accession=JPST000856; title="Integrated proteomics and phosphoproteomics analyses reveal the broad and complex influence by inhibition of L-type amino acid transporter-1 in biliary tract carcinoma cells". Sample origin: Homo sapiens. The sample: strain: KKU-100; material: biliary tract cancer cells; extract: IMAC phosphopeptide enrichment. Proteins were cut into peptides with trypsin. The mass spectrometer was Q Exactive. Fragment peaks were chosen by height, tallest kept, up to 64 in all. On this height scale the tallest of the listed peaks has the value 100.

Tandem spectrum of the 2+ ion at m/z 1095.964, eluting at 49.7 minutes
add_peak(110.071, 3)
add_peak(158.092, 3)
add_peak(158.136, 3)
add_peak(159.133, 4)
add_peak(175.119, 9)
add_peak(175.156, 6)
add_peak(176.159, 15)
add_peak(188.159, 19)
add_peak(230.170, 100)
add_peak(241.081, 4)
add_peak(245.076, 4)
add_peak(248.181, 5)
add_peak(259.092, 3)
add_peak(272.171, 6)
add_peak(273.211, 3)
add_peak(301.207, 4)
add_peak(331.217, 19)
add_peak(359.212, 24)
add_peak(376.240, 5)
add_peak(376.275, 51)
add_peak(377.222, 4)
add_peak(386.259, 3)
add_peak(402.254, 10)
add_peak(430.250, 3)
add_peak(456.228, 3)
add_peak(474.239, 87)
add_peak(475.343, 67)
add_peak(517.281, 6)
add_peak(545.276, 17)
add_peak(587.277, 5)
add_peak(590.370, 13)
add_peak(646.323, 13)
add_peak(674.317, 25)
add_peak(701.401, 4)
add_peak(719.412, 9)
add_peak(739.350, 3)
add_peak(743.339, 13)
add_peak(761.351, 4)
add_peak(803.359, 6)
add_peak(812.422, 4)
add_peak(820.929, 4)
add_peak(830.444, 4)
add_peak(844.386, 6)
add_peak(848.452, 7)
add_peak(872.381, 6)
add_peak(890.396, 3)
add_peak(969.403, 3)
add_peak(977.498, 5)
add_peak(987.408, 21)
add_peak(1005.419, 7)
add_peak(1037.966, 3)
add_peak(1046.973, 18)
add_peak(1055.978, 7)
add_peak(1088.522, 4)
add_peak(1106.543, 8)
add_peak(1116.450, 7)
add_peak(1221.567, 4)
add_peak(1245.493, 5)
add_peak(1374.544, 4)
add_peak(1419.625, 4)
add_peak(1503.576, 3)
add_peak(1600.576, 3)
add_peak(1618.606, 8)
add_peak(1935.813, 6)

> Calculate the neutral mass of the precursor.
It is 2189.913 Da, since (m/z − 1.00728) × 2 gives that value.

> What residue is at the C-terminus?
Lysine, i.e. K.

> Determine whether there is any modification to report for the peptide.
Yes. To be listed: a TMT 6/10/11-plex tag on the N-terminus, phosphorylation on S5 and a TMT 6/10/11-plex tag on K14.

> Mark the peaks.
  376.275 y1
  475.343 y2
  590.370 y3
  719.412 y4
  848.452 y5
  977.498 y6
  1106.543 y7
  1221.567 y8
  359.212 b1
  474.239 b2
  545.276 b3
  674.317 b4
  701.401 y4-H2O
  830.444 y5-H2O
  1088.522 y7-H2O
  1419.625 y10-H3PO4
  456.228 b2-H2O
  743.339 b5-H3PO4
  872.381 b6-H3PO4
  987.408 b7-H3PO4
  1116.450 b8-H3PO4
  1245.493 b9-H3PO4
  1374.544 b10-H3PO4
  1503.576 b11-H3PO4
  1618.606 b12-H3PO4
  331.217 a1
  517.281 a3
  646.323 a4
  1046.973 precursor-H3PO4++
  241.081 internal EE-H2O
  245.076 internal ED
  259.092 internal EE
  230.170 cleaved tag

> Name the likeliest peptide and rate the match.
(tmt)-EDAES(ph)EDEEEEDVK(tmt) - very high

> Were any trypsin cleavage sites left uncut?
Zero.

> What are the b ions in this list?
b1, b2, b3 and b4.